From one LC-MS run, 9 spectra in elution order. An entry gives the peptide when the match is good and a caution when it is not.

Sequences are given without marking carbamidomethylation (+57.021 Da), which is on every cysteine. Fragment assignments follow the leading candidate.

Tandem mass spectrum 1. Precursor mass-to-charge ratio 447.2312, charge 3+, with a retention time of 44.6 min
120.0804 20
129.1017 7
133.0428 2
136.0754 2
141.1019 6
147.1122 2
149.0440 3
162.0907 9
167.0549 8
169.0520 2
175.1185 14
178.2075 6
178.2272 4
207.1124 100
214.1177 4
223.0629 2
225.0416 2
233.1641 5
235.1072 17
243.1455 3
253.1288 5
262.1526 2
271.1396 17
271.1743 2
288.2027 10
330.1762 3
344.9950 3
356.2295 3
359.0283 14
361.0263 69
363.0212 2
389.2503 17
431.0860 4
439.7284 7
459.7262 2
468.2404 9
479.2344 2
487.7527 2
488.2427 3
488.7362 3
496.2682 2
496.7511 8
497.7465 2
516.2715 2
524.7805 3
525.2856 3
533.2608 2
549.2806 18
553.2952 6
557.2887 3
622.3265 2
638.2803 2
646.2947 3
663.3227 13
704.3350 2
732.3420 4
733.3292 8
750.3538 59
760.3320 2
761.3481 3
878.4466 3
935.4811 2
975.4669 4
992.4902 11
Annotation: y1 +R at 175.1185, y2 +L at 288.2027, y3 +T at 389.2503, y4 +C at 549.2806, y5 +N at 663.3227, y6 +S at 750.3538, y7 +K[GG] at 992.4902, y7²⁺ at 496.7511, y8²⁺ +I at 553.2952, b2 +SF at 235.1072, y2-NH3 at 271.1743, y5-NH3 at 646.2947, y6-H2O at 732.3420, y6-NH3 at 733.3292, y7-NH3 at 975.4669, a2 at 207.1124, internal K[GG]S at 330.1762, internal IK[GG] at 356.2295, imm(F) at 120.0804, imm(C(cam)) at 133.0428
First choice: SFIK[GG]SNCTLR - very strong
Calculated monoisotopic mass: 1338.6714 Da; Matched intensity: 57%; Cleavage: one end was not made by the enzyme

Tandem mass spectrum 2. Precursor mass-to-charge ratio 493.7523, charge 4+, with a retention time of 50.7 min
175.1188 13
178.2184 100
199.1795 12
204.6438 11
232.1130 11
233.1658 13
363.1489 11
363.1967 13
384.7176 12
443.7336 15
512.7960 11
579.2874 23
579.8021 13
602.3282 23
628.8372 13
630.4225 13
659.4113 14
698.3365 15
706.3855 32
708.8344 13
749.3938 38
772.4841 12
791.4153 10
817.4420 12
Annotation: y1 +R at 175.1188, y5 at 602.3282, y6 +F at 749.3938, y7²⁺ +H at 443.7336, y10²⁺ +SSP at 579.2874, y12²⁺ +CV at 708.8344, b5-NH3 at 698.3365
First choice: QLAK[GG]CVSSPHFQVAER selected as M+1 - moderate; or QIAK[GG]CVSSPHFQVAER selected as M+1 - very weak

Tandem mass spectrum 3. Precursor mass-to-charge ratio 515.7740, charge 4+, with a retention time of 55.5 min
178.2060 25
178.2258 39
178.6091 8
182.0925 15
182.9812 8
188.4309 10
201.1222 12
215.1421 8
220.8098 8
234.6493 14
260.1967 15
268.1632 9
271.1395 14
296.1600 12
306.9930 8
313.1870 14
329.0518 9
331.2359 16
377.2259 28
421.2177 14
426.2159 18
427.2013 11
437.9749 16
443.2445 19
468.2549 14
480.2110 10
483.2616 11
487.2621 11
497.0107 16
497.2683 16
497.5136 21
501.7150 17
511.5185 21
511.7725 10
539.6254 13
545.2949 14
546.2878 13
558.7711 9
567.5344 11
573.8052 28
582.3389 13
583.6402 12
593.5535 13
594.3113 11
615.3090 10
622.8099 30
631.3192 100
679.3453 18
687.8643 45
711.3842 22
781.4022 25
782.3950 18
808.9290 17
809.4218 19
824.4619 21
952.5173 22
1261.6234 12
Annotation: y2 +LK at 260.1967, y3 +A at 331.2359, y4²⁺ +H at 234.6493, y5 +N at 582.3389, y6 +E at 711.3842, y7 +L at 824.4619, y8 +Q at 952.5173, y9²⁺ +H at 545.2949, y10²⁺ +G at 573.8052, y11 +N[Deamidated] at 1261.6234, y11²⁺ at 631.3192, y11³⁺ at 421.2177, y12²⁺ +L at 687.8643, y13²⁺ +K[GG] at 808.9290, y13³⁺ at 539.6254, b3 +QAI at 313.1870, y8-NH3²⁺ at 468.2549, y11-NH3²⁺ at 622.8099, y12-NH3²⁺ at 679.3453, b2-H2O at 182.0925, b3-NH3 at 296.1600, b4-H2O at 426.2159, b4-NH3 at 427.2013, precursor-NH3⁴⁺ at 511.5185, precursor-NH3⁴⁺ isotope at 511.7725
First choice: QAIMK[GG]LN[Deamidated]GHQLENHALK - strong
Calculated monoisotopic mass: 2059.0633 Da; Matched intensity: 53%

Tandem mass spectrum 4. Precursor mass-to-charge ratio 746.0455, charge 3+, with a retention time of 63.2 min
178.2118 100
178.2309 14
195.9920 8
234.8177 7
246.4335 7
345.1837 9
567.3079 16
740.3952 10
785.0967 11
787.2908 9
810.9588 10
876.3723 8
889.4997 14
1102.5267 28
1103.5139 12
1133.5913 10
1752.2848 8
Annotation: y7 at 889.4997, y9 +PF at 1133.5913, y9²⁺ at 567.3079, b9 at 1102.5267
First choice: ILSRDECIDPFSK[GG]TGNLR selected as M+1 - weak

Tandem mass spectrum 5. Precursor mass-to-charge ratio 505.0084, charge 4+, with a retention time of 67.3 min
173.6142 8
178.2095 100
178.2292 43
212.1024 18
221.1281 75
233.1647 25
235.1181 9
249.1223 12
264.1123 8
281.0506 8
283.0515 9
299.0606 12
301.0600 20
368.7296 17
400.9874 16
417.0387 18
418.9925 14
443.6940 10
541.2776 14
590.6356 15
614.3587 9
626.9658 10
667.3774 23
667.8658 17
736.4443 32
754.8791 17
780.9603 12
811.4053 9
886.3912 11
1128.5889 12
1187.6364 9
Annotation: y5 at 736.4443, y5²⁺ at 368.7296, y8 +NMF at 1128.5889, y12²⁺ at 754.8791, y13²⁺ +I at 811.4053, y13³⁺ at 541.2776, b2 +TF at 249.1223, a2 at 221.1281
First choice: TFFIGDHANMFPHLK[GG]K - moderate

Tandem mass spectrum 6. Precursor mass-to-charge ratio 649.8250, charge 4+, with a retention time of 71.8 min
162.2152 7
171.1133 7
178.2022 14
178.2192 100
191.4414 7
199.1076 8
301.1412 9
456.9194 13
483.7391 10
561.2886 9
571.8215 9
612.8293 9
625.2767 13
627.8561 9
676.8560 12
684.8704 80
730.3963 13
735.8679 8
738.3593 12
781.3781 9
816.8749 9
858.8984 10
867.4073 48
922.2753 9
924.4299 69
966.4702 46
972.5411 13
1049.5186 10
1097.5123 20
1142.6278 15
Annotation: y5 at 730.3963, y6 +K[GG] at 972.5411, y8 +GI at 1142.6278, y8²⁺ at 571.8215, y10²⁺ +PE at 684.8704, y10³⁺ at 456.9194, b6 at 625.2767, b7 +I at 738.3593, b9 +LD at 966.4702, b9²⁺ at 483.7391, b10 +M at 1097.5123, internal AV at 171.1133
First choice: AAVMHDILDMMPEGIK[GG]QNK[GG]AR - weak

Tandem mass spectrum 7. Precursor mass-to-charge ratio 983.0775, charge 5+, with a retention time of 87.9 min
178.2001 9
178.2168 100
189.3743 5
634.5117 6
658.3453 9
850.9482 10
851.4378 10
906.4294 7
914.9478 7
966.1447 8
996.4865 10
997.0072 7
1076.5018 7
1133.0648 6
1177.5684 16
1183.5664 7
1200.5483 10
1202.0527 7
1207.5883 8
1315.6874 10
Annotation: y10 at 1315.6874, y10²⁺ at 658.3453, y14²⁺ at 850.9482, y16²⁺ +YQ at 996.4865, y18²⁺ +CI at 1133.0648, b9 at 1076.5018, b10 +T at 1177.5684, b20²⁺ at 1200.5483
First choice: TFTSQHFVQTPNK[GG]PDVTNENVFCIYQSAINPPHYELIYQR selected as M+1 - very weak; or TFTSQHFVQTPNK[GG]PDVTNEN[Deamidated]VFCIYQSAINPPHYELIYQR - very weak; or TFTSQHFVQTPN[Deamidated]K[GG]PDVTNENVFCIYQSAINPPHYELIYQR - very weak; or TFTSQHFVQTPNK[GG]PDVTN[Deamidated]ENVFCIYQSAINPPHYELIYQR - very weak

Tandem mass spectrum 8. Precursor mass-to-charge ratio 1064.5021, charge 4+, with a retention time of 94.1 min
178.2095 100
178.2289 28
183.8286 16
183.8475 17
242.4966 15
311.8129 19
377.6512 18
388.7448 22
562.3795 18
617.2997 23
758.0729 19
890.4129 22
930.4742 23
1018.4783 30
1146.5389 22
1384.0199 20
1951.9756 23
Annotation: y5 at 617.2997, y7 +CI at 890.4129, y8 +Q at 1018.4783, y9 +Q at 1146.5389
First choice: APPAPGPASGGSGEVDELFDVK[GG]NAFYIGSYQQCINEAQR selected as M+1 - weak

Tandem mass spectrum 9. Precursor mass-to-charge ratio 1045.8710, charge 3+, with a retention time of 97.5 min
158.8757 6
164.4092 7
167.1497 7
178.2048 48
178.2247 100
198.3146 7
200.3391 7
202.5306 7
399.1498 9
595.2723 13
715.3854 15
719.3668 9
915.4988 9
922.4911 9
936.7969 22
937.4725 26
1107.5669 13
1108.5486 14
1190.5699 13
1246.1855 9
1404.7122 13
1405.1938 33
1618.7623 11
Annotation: y6 at 715.3854, y8 +LS at 915.4988, y10 +CD at 1190.5699, y18²⁺ at 1107.5669, y24²⁺ at 1404.7122, y24³⁺ at 936.7969, b9 at 922.4911
First choice: LTLPN[Deamidated]GEPVPCLLLANK[GG]CDLSPWAVSR - weak

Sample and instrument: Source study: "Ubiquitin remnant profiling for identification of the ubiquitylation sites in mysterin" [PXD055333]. Sample species: Homo sapiens. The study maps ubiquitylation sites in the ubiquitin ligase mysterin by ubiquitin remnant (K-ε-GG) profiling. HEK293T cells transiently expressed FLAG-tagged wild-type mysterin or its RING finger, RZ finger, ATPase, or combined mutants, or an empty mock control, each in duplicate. The enzyme used for digestion was trypsin. Instrument used: Orbitrap Fusion Lumos. Fragmentation used: HCD.